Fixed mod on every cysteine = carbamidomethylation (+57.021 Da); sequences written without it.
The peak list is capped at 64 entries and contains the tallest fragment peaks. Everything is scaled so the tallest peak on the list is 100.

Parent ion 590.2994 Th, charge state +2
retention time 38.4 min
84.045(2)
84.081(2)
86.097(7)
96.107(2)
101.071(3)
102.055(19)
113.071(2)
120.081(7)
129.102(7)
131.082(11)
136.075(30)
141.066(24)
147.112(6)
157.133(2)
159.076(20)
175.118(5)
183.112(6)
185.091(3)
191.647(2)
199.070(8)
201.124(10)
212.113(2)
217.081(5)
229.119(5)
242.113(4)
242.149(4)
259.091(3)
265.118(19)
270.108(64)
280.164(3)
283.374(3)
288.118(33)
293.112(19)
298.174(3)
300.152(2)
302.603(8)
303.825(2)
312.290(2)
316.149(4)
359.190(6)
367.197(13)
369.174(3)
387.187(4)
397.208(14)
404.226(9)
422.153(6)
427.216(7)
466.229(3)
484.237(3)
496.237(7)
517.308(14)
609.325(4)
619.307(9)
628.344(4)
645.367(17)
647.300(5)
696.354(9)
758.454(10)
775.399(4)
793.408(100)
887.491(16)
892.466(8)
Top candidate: ASEVPSLEGYK (prob. 0.99)
Elemental formula: C52H82N12O19
Error: +2.0 ppm
Share of listed intensity explained: 71%
Backbone bonds with an ion: 8 of 10
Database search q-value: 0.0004
Protein match: Eisosome protein 1 (ASPBRDRAFT_45014, A0A1L9UGF9)
Protein positions: 99-109
Species: Aspergillus brasiliensis
Fragment ions:
mz,ion
147.112,y1
367.197,y3
496.237,y4
609.325,y5
696.354,y6
793.408,y7
397.208,y7^2+
159.076,b2
288.118,b3
387.187,b4
484.237,b5
129.102,y1-18
775.399,y7-18
141.066,b2-18
270.108,b3-18
369.174,b4-18
466.229,b5-18
131.082,a2
359.190,a4
183.112,int SL-18
185.091,int PS
199.070,int SE-18
201.124,int SL
217.081,int SE
229.119,int EV
280.164,int PSL-18
298.174,int PSL
300.152,int LEG
316.149,int SEV
427.216,int PSLE
647.300,int PSLEGY
84.045,imm(E-18)
84.081,imm(K-17)
86.097,imm(L/I)
102.055,imm(E)
136.075,imm(Y)
Another precursor seems to contribute: YEELQITAGR (2+, m/z 590.30): y1 175.118, b2 293.112, y4 404.226, b3 422.153, y5 517.308, y6 645.367, y7 758.454, y8 887.491

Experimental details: Sample organism: Aspergillus brasiliensis CBS 101740. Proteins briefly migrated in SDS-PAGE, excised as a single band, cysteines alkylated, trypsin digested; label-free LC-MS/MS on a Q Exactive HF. Experimental condition: strain: CBS 101740; material: conidia; treatment: untreated control; dose: 0 J/cm2. Digestion of the proteins employed trypsin. The spectra were recorded on Q Exactive HF.